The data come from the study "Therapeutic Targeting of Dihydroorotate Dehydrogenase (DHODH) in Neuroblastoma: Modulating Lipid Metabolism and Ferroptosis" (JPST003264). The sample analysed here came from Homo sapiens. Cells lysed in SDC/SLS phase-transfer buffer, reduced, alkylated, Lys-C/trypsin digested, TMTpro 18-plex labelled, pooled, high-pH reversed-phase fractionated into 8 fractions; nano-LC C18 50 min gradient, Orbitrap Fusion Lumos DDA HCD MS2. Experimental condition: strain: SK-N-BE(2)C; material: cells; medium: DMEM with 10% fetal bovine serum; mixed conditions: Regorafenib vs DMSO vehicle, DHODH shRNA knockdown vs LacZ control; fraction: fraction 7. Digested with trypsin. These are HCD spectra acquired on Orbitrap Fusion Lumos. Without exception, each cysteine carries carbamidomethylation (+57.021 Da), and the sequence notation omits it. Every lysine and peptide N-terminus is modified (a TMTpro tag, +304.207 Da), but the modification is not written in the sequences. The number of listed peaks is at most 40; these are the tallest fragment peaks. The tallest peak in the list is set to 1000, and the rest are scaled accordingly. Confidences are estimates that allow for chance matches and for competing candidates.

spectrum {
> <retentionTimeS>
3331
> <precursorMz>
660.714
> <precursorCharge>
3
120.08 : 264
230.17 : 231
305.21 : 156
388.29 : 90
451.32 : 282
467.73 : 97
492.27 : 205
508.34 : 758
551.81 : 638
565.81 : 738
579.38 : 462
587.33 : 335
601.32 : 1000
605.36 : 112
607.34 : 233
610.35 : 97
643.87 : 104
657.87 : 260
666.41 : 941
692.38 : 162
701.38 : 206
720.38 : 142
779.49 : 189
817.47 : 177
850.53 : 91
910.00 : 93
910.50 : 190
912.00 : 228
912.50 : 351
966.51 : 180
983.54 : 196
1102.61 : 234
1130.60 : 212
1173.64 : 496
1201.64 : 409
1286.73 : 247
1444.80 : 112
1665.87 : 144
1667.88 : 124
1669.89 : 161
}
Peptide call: RGFGFGGFAISAGK
Est. probability: 99%
Other contenders: none
Matched intensity: 67% | Backbone bonds with an ion: 7 of 13 | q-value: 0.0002 | Organism: Homo sapiens | Order taken from the database: R1-G7
Peak labels:
120.08 imm. F
305.21 tag ion
451.32 y1
492.27 b7^2
508.34 y2
565.81 b8^2
579.38 y3
601.32 b9^2
657.87 b10^2
666.41 y4
692.38 b11-H2O^2
701.38 b11^2
779.49 y5
850.53 y6
966.51 b7-NH3
983.54 b7
1102.61 a8
1130.60 b8
1173.64 a9
1201.64 b9
1444.80 y12-H2O